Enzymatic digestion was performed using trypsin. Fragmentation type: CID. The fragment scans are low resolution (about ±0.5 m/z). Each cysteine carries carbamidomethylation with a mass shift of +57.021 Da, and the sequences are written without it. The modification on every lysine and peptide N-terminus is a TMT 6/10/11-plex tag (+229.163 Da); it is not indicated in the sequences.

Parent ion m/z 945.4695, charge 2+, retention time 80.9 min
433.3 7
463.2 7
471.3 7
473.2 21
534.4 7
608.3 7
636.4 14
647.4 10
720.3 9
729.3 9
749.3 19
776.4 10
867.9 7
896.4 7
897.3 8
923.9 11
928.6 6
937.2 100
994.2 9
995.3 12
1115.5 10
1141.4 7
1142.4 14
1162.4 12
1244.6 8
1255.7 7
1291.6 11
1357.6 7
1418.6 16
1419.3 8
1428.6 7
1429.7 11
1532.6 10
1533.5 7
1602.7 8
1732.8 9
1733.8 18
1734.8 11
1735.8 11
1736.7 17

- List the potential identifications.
  ENYLFNCSCPK
Probability correct: 99%

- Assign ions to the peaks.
  473.2 y2 or b2
608.3 a3
636.4 b3
720.3 y4
749.3 b4
896.4 b5
937.2 precursor-NH3^2
1141.4 y7

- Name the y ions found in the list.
  y4 and y7.

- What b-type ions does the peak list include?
  b3, b4 and b5.

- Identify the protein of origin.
  Protein-lysine N-trimethyltransferase SMYD5 (Smyd5, Q3TYX3), residues 369 to 379.

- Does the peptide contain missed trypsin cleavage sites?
  None present.